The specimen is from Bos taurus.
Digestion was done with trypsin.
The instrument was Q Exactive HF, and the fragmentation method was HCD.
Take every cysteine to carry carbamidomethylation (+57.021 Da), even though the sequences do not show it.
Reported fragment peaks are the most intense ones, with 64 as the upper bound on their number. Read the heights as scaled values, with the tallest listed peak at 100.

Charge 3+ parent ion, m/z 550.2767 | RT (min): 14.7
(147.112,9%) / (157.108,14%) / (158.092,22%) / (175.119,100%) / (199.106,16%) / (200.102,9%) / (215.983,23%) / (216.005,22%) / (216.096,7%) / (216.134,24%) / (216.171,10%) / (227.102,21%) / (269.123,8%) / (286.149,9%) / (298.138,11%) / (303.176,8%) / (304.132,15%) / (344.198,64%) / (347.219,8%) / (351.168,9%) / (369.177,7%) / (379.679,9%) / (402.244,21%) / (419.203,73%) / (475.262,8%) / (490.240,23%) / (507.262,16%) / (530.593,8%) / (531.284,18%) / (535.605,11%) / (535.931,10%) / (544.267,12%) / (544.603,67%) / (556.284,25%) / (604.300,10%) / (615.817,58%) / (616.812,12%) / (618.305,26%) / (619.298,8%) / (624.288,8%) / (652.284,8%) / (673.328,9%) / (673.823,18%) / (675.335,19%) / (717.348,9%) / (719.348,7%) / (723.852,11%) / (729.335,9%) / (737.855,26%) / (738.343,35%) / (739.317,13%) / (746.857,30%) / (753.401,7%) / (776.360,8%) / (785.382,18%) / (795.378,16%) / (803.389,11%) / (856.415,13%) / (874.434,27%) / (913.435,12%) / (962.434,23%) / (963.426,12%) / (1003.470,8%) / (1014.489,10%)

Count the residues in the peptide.
Its length is 14 residues.

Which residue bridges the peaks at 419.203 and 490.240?
Subtraction gives 71.037, which matches the residue mass of alanine (A) (71.037).

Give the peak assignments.
y1+ (175.119); b3+ (419.203); p-NH3+++ (544.603); y5++ (344.198); y11++ (615.817); y13-NH3++ (738.343); y13++ (746.857); b13++ (737.855); b5+ (618.305); b4+ (490.240); b9+ (962.434); y1-NH3+ (158.092); y3+ (402.244); y4+ (531.284); y6-NH3+ (785.382); b12++ (673.823); y9-H2O++ (507.262); y1-H2O+ (157.108); y7-NH3+ (856.415); p-H2O+++ (544.267); y8-NH3+ (913.435); y9-NH3+ (1014.489); y12++ (673.328); b7-H2O++ (379.679); y2-NH3+ (286.149); b6-H2O++ (351.168); b13-NH3++ (729.335); int AQ (200.102); b11++ (624.288); y2+ (303.176); b7+ (776.360); b6+ (719.348)

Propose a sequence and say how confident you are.
RFDAQTGADREVQR
Estimated confidence: confident